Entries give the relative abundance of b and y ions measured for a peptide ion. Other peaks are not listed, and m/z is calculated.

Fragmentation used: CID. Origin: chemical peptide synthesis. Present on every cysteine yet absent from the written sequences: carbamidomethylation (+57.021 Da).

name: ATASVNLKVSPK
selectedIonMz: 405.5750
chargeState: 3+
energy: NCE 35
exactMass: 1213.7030
peak_mz: [173.092,442.764,486.280,521.816,544.273,558.361,572.340]
intensity: [110,30,170,1000,20,90,80]
assignment: ["b2","b9++","b10++","y10++","b6","y5","y11++"]

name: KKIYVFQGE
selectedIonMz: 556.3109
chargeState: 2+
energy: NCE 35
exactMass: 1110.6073
peak_mz: [205.082,257.197,267.176,316.710,333.140,370.281,390.244,454.274,480.209,482.784,492.263,533.345,579.277,632.413,742.341,779.481,855.425,907.540,964.561,983.520]
intensity: [130,90,20,170,210,270,70,370,660,410,200,670,180,1000,590,520,160,520,150,170]
assignment: ["y2","b2","b4++","b5++","y3","b3","b6++","b7++","y4","b8++","y8++","b4","y5","b5","y6","b6","y7","b7","b8","y8"]

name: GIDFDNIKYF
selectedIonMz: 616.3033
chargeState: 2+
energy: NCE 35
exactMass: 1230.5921
peak_mz: [286.140,329.150,342.689,433.208,452.232,457.245,473.737,531.251,533.764,548.235,570.329,587.793,662.278,684.372,775.362,799.398,903.457,946.467,1061.494,1066.520]
intensity: [180,930,10,70,50,970,40,150,200,180,270,130,80,230,720,420,880,330,590,1000]
assignment: ["b3","y2","y5++","b4","b8++","y3","y7++","y8++","b9++","b5","y4","y9++","b6","y5","b7","y6","b8","y7","y8","b9"]

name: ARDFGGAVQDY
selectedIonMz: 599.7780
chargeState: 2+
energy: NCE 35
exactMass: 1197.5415
peak_mz: [182.081,228.146,297.108,343.172,387.698,425.167,451.728,490.241,509.241,524.235,547.262,604.284,652.294,675.321,709.315,774.389,856.384,902.448,971.411,1017.475]
intensity: [80,60,350,80,80,320,80,90,830,150,80,30,30,410,50,1000,20,710,30,130]
assignment: ["y1","b2","y2","b3","b8++","y3","b9++","b4","b10++","y4","b5","b6","y6","b7","y7","b8","y8","b9","y9","b10"]

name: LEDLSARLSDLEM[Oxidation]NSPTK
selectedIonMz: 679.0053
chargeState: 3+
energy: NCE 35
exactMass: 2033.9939
peak_mz: [243.134,345.213,358.161,411.687,432.245,468.229,471.245,493.269,546.288,550.783,558.277,569.258,607.325,629.314,671.846,693.324,703.851,739.369,745.364,782.885,785.415,802.385,822.366,839.427,845.901,896.941,898.499,935.450,944.951,961.462,985.531,1050.477,1100.558]
intensity: [90,30,70,10,20,20,30,30,30,30,20,10,50,10,10,60,30,90,30,290,20,20,60,140,40,1000,370,30,20,110,10,20,30]
assignment: ["b2","y3","b3","y7++","y4","y8++","b4","b9++","y5","b10++","b5","y10++","b11++","b6","b12++","y6","y12++","y13++","b13++","y14++","b7","b14++","y7","y15++","b15++","y16++","b8","y8","b17++","y17++","b9","y9","b10"]

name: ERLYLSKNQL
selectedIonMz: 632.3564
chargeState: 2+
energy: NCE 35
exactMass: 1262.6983
peak_mz: [260.160,286.151,295.169,338.195,374.203,399.235,433.243,445.758,489.785,502.298,562.298,566.809,567.835,589.330,675.382,702.414,762.414,865.478,890.509,978.562,1004.552,1132.611]
intensity: [40,110,20,10,90,50,30,30,150,210,220,1000,510,230,570,70,370,50,620,210,210,80]
assignment: ["y2","b2","y5++","b5++","y3","b3","y7++","b7++","y8++","y4","b4","b9++","y9++","y5","b5","y6","b6","y7","b7","y8","b8","b9"]

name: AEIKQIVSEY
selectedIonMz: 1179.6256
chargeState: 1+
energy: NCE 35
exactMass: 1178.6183
peak_mz: [442.266,497.224,570.325,610.308,683.409,738.367,782.477,866.462,869.509,979.546,998.552]
intensity: [40,20,200,20,340,90,680,130,220,320,1000]
assignment: ["b4","y4","b5","y5","b6","y6","b7","y7","b8","y8","b9"]